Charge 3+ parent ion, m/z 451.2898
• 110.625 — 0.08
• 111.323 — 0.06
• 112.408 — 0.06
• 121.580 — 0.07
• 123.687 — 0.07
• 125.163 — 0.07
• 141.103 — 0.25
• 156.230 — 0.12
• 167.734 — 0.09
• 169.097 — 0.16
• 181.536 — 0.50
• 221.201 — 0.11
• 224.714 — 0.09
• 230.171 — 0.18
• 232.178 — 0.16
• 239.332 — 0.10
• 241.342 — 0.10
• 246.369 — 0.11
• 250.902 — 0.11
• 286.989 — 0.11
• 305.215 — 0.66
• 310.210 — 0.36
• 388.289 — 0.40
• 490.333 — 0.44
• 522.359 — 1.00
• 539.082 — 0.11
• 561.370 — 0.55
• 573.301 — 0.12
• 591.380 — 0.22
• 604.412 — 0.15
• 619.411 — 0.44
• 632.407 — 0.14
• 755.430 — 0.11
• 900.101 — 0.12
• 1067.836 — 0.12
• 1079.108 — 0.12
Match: K(tmtpro)GAATPAK(tmtpro) (more likely than not, 75%); or another sequence or form (less likely, 25%)
Observed mass: 1350.848 Da
Peak assignments: intact tag at 305.215; y3++ at 310.210; b2 at 490.333; y2 at 522.359; b3 at 561.370; a4 at 604.412; y3 at 619.411; b4 at 632.407

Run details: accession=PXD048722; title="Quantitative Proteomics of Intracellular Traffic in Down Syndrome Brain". The analysed material came from Mus musculus. Sample details: strain: Ts65Dn x B6C3F1 offspring; material: cerebral cortex synaptic fraction; extract: Triton-insoluble synaptic fraction. Digest: trypsin. These spectra were measured on Orbitrap Fusion.